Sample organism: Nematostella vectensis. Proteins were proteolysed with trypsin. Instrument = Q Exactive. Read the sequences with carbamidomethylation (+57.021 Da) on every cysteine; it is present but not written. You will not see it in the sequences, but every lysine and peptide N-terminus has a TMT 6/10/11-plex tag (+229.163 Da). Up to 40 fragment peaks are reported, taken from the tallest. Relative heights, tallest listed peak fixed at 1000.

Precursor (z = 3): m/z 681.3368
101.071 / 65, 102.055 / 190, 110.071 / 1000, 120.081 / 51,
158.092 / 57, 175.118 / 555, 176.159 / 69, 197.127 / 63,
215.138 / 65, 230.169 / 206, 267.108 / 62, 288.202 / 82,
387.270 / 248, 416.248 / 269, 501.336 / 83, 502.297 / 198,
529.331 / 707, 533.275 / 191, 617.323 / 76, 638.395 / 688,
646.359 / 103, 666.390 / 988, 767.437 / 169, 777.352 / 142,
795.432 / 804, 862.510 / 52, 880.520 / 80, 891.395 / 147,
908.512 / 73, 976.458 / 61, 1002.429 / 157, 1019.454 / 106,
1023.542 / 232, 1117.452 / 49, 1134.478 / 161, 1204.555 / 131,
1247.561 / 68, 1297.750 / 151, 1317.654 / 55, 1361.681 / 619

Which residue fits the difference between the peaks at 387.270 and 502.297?
That is a gap of 115.027, so it matches aspartate (D) (residue mass 115.027).

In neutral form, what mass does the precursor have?
By the relation M = (m/z − 1.00728) × 3, M is 2040.989 Da.

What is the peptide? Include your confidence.
WLHEIDQNCDDVIR - 99%

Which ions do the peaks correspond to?
ion	m/z
y1	175.118
y2	288.202
y3	387.270
y4	502.297
y5	617.323
y6	777.352
y7	891.395
y8	1019.454
y9	1134.478
y10	1247.561
b1	416.248
b2	529.331
b3	666.390
b4	795.432
b5	908.512
b6	1023.542
y1-17	158.092
y8-17	1002.429
y9-17	1117.452
a2	501.336
a3	638.395
a4	767.437
a5	880.520
HE internal	267.108
immonium Q	101.071
immonium E	102.055
immonium H	110.071
whole tag	230.169

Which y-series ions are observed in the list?
y1, y2, y3, y4, y5, y6, y7, y8, y9 and y10.

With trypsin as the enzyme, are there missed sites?
No, none.